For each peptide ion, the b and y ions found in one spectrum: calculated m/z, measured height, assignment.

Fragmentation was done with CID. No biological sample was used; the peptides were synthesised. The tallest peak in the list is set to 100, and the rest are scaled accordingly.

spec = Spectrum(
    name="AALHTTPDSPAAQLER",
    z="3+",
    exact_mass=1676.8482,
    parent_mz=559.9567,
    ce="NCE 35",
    ions={175.119: (3, "y1+"), 273.156: (2, "y4++"), 304.162: (14, "y2+"), 308.674: (5, "y5++"), 393.224: (100, "b4+"), 404.203: (2, "b8++"), 417.246: (21, "y3+"), 436.235: (22, "y8++"), 447.719: (15, "b9++"), 494.272: (1, "b5+"), 496.246: (11, "b10++"), 531.764: (41, "b11++"), 542.275: (20, "y10++"), 545.304: (33, "y4+"), 567.283: (8, "b12++"), 595.320: (12, "b6+"), 616.341: (34, "y5+"), 631.312: (12, "b13++"), 687.378: (35, "y6+"), 752.376: (13, "b15++"), 768.394: (1, "y14++"), 784.431: (18, "y7+"), 807.400: (11, "b8+"), 871.463: (2, "y8+"), 894.432: (36, "b9+"), 1062.521: (2, "b11+")}
)

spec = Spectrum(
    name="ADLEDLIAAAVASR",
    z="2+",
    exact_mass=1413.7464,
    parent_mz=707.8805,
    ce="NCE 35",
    ions={262.151: (17, "y2+"), 300.155: (2, "b3+"), 333.188: (28, "y3+"), 429.198: (4, "b4+"), 432.257: (52, "y4+"), 503.294: (58, "y5+"), 544.225: (6, "b5+"), 574.331: (62, "y6+"), 614.848: (7, "y12++"), 645.368: (100, "y7+"), 657.309: (40, "b6+"), 672.362: (6, "y13++"), 758.452: (55, "y8+"), 770.393: (62, "b7+"), 841.430: (50, "b8+"), 871.536: (11, "y9+"), 912.467: (44, "b9+"), 983.504: (46, "b10+"), 986.563: (16, "y10+"), 1082.573: (37, "b11+"), 1115.605: (5, "y11+"), 1153.610: (29, "b12+"), 1240.642: (7, "b13+")}
)

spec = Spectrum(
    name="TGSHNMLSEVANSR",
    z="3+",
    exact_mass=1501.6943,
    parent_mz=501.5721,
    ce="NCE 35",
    ions={175.119: (2, "y1+"), 262.151: (4, "y2+"), 273.653: (9, "y5++"), 314.629: (2, "b6++"), 338.175: (3, "y6++"), 371.171: (13, "b7++"), 376.194: (34, "y3+"), 381.691: (14, "y7++"), 414.687: (7, "b8++"), 438.233: (4, "y8++"), 447.231: (100, "y4+"), 479.208: (59, "b9++"), 528.743: (77, "b10++"), 546.299: (40, "y5+"), 564.261: (27, "b11++"), 621.283: (3, "b12++"), 628.251: (7, "b6+"), 629.304: (2, "y11++"), 664.799: (3, "b13++"), 672.820: (2, "y12++"), 675.342: (13, "y6+"), 701.331: (1, "y13++"), 741.335: (16, "b7+"), 762.374: (21, "y7+"), 828.367: (7, "b8+"), 957.409: (16, "b9+")}
)

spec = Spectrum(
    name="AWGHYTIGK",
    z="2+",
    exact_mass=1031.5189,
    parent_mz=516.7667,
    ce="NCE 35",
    ions={147.113: (2, "y1+"), 204.134: (10, "y2+"), 226.606: (4, "b4++"), 258.124: (25, "b2+"), 315.145: (2, "b3+"), 317.218: (6, "y3+"), 358.661: (2, "b6++"), 359.698: (12, "y6++"), 388.208: (45, "y7++"), 415.203: (1, "b7++"), 418.266: (10, "y4+"), 443.714: (2, "b8++"), 452.204: (11, "b4+"), 481.248: (47, "y8++"), 581.329: (24, "y5+"), 615.267: (6, "b5+"), 716.315: (6, "b6+"), 718.388: (14, "y6+"), 775.410: (100, "y7+"), 829.399: (11, "b7+"), 886.421: (15, "b8+")}
)

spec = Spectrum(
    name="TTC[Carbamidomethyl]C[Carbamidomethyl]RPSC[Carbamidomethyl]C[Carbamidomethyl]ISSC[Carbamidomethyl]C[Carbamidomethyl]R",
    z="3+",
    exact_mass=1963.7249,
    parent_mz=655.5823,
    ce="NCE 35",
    ions={203.103: (2, "b2+"), 335.150: (3, "y2+"), 391.668: (1, "y6++"), 471.683: (2, "y7++"), 495.180: (6, "y3+"), 512.194: (3, "b8++"), 523.164: (3, "b4+"), 551.698: (4, "y8++"), 582.212: (21, "y4+"), 592.209: (16, "b9++"), 595.214: (3, "y9++"), 643.741: (21, "y10++"), 648.751: (20, "b10++"), 669.244: (52, "y5+"), 679.265: (7, "b5+"), 692.267: (8, "b11++"), 721.791: (8, "y11++"), 735.783: (1, "b12++"), 782.328: (11, "y6+"), 801.807: (36, "y12++"), 863.350: (3, "b7+"), 881.822: (100, "y13++"), 895.814: (1, "b14++"), 932.346: (4, "y14++"), 942.359: (5, "y7+"), 1023.380: (2, "b8+"), 1183.411: (3, "b9+")}
)